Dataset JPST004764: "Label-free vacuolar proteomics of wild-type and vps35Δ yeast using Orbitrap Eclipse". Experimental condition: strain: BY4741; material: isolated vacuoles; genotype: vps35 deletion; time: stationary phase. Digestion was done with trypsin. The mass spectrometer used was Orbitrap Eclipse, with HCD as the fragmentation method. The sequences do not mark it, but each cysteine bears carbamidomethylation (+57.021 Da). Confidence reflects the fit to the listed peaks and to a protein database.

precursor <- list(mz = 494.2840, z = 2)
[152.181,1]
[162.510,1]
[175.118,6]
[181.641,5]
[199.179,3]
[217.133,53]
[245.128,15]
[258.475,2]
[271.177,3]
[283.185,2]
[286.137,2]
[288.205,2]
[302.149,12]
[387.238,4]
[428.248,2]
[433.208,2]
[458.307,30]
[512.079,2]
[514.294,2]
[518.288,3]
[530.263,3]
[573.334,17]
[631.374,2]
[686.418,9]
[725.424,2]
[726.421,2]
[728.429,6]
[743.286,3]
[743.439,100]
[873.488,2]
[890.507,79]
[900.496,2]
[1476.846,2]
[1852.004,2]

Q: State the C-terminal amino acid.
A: The residue is arginine (R).

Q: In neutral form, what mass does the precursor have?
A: With 1.00728 as the proton mass, (m/z − 1.00728) × 2 = 986.553 Da.

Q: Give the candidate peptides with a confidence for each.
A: PFGLDGIIR (0.99)

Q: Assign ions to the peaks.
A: 743.439 -> y7; 890.507 -> y8; 217.133 -> a2; 458.307 -> y4; 573.334 -> y5; 245.128 -> b2; 302.149 -> b3; 686.418 -> y6; 175.118 -> y1; 530.263 -> b5; 271.177 -> y2-NH3; 288.205 -> y2; 873.488 -> y8-NH3; 286.137 -> int. GLD; 433.208 -> int. FGLD; 725.424 -> y7-H2O

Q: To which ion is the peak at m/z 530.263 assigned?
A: The identity of the m/z 530.263 peak is b5: the first 5 residues (PFGLD), charge 1+.

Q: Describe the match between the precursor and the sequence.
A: With a calculated m/z of 494.2847, the error comes to -1.5 ppm.